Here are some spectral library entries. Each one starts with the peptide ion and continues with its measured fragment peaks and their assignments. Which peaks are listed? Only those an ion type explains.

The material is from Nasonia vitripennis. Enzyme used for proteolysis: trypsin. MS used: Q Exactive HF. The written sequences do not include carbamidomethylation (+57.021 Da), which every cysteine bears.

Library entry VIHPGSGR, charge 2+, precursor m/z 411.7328
70.066 = 21 immonium P; 72.081 = 46 immonium V; 86.097 = 26 immonium L/I; 110.072 = 85 immonium H; 112.087 = 9 immonium R-NH3
157.108 = 3 y1-H2O; 175.119 = 21 y1; 185.165 = 20 a2; 235.118 = 5 internal HP; 237.127 = 10 y5(2+)
251.150 = 8 internal IH; 296.651 = 23 y6-H2O(2+); 305.656 = 57 y6(2+); 332.206 = 7 b3-H2O; 350.218 = 34 b3
376.193 = 9 y4; 473.246 = 100 y5; 610.305 = 11 y6
Conf.: 85%

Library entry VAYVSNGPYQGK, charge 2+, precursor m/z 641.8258
101.072 = 2 immonium Q; 129.102 = 23 y1-H2O; 130.086 = 6 y1-NH3; 136.075 = 100 immonium Y; 143.118 = 22 a2
147.113 = 10 y1; 171.112 = 28 b2; 204.134 = 15 y2; 207.112 = 4 internal AY-CO; 235.107 = 7 internal AY
235.144 = 26 internal YV-CO; 263.138 = 7 internal YV; 315.164 = 2 y3-NH3; 332.192 = 4 y3; 334.175 = 36 b3
592.312 = 11 y5; 649.333 = 20 y6; 763.371 = 14 y7; 832.394 = 3 y8-H2O; 833.377 = 8 y8-NH3
850.404 = 75 y8; 949.475 = 27 y9; 1112.531 = 16 y10; 1183.573 = 3 y11
Conf.: 99%

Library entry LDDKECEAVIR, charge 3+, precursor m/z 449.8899
102.055 = 26 immonium E; 133.042 = 18 immonium C(cam); 175.119 = 61 y1; 201.123 = 54 a2; 229.117 = 30 b2
288.202 = 28 y2; 387.271 = 43 y3; 458.307 = 53 y4; 488.196 = 20 internal DDKE; 494.244 = 12 y8-NH3(2+)
502.762 = 64 y8(2+); 551.270 = 10 y9-H2O(2+); 560.276 = 55 y9(2+); 587.350 = 35 y5; 608.779 = 28 y10-H2O(2+)
617.787 = 100 y10(2+); 747.382 = 91 y6; 876.423 = 87 y7
Conf.: 99%